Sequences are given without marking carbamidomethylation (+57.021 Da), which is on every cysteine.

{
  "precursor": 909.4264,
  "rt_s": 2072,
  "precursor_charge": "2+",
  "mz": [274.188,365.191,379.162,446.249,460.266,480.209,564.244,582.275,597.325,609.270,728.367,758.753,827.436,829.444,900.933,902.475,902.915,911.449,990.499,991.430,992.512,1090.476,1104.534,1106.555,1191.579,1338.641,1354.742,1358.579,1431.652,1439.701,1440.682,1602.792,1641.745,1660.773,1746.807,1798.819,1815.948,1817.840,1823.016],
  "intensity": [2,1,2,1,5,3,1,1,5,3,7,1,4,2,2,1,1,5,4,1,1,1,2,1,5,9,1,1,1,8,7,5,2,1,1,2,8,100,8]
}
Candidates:
#1 AASGFTFSSYAMHWVR, 90%
Formula: C84H116N22O22S
Precursor error: +1.5 ppm
Backbone bonds with an ion: 5 of 15
Neutral mass: 1816.838 Da
Specificity: one end was not made by the enzyme
Peak assignments:
  274.188 y2
  460.266 y3
  597.325 y4
  728.367 y5
  1090.476 b11
  1358.579 b13
  1746.807 y15
  1817.840 precursor

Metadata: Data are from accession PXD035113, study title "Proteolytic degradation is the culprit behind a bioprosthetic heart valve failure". Biological source: Homo sapiens. Digestion enzyme: trypsin. Spectrometer: maXis.